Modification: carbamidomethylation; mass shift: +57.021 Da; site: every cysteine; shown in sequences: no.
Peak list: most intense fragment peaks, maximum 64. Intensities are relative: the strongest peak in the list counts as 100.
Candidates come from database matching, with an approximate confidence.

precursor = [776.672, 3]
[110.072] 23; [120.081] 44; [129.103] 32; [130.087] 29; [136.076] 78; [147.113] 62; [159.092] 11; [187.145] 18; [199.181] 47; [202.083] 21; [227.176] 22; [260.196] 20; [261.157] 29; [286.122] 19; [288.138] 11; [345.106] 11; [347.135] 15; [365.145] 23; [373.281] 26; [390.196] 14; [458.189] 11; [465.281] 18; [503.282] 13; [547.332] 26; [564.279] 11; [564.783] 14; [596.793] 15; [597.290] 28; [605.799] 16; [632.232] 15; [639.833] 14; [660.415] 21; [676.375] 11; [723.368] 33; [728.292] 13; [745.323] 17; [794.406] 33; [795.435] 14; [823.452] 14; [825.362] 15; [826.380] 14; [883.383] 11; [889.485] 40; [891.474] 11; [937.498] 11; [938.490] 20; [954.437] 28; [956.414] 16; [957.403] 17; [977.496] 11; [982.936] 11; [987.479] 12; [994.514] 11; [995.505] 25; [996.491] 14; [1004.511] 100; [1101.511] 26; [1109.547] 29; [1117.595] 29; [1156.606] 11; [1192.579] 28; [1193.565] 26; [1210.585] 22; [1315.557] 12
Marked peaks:
  147.11 y1 +K
  261.16 y3 +GG
  390.20 y4 +E
  503.28 y5 +L
  723.37 y7 +GY
  794.41 y8 +A
  954.44 y9 +C
  1101.51 y10 +F
  202.08 b2 +NS
  365.15 b3 +Y
  129.10 y1-H2O
  130.09 y1-NH3
  347.14 b3-H2O
  286.12 PGM internal
  120.08 imm. F
  136.08 imm. Y
Sequence: NSYPGMITDTM[Oxidation]FCAGYLEGGK 60% / NSYPGM[Oxidation]ITDTMFCAGYLEGGK 40%

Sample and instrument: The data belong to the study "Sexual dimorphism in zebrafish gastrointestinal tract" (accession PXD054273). Organism: Danio rerio. Label-free proteomics of the zebrafish gastrointestinal tract to identify proteins underlying sexual dimorphism in digestion, absorption and drug metabolism. Conditions of this sample: material: gastrointestinal tract. Digestion of the proteins employed trypsin. Fragmentation was carried out by HCD, with Q Exactive HF as the instrument.